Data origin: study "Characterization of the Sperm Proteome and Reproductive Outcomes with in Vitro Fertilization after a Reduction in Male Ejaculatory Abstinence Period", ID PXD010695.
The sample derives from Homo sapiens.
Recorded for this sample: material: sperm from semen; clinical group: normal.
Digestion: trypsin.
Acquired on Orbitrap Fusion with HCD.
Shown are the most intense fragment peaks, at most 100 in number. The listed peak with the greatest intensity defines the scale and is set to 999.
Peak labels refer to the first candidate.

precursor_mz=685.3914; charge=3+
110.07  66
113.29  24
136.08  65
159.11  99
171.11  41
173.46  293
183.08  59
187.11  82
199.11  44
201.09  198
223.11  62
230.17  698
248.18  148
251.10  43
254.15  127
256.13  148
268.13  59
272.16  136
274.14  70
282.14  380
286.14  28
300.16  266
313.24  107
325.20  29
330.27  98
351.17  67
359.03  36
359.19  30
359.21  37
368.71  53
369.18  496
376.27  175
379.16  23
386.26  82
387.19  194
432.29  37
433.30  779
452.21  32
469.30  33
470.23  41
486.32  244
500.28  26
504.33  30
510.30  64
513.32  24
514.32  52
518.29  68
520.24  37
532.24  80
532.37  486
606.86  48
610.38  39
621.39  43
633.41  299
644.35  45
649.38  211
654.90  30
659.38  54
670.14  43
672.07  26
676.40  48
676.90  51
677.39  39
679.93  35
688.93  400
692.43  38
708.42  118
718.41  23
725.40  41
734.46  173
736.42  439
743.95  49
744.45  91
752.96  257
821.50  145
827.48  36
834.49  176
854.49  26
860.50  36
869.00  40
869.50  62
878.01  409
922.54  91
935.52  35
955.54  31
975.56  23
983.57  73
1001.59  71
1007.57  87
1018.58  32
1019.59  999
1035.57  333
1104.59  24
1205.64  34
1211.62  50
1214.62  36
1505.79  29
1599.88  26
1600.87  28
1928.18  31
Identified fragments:
376.27 → y1
433.30 → y2
532.37 → y3
633.41 → y4
734.46 → y5
821.50 → y6
922.54 → y7
1019.59 → y8
510.30 → y8²⁺
688.93 → y9²⁺
752.96 → y10²⁺
834.49 → y11²⁺
878.01 → y12²⁺
201.09 → b2
300.16 → b3
387.19 → b4
1035.57 → b7
518.29 → b7²⁺
1001.59 → y8-H2O
679.93 → y9-H2O²⁺
743.95 → y10-H2O²⁺
744.45 → y10-NH3²⁺
869.00 → y12-H2O²⁺
869.50 → y12-NH3²⁺
183.08 → b2-H2O
282.14 → b3-H2O
369.18 → b4-H2O
532.24 → b5-H2O
272.16 → a3
359.19 → a4
1007.57 → a7
159.11 → internal SV-CO
171.11 → internal PT-CO
187.11 → internal SV
199.11 → internal PT
223.11 → internal SY-CO
251.10 → internal SY
256.13 → internal SVS-H2O
268.13 → internal PTS-H2O
274.14 → internal SVS
286.14 → internal PTS
379.16 → internal SYQ
486.32 → internal QK[TMT6plex]
649.38 → internal YQK[TMT6plex]
736.42 → internal SYQK[TMT6plex]
136.08 → imm(Y)
230.17 → intact tag
Sequence: [Acetyl]-ASVSYQK[TMT6plex]PTSTTVGK[TMT6plex]
Probability correct: 99%
Alternative assignments: -
PTMs: acetylation on the N-terminus, a TMT 6/10/11-plex tag on K7 and a TMT 6/10/11-plex tag on K15; Monoisotopic mass: 2053.1461 Da; Precursor mass error: +3.0 ppm; Bond coverage: 13 of 14; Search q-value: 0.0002; Protein: Protein SPMIP2 (SPMIP2, Q96LM5)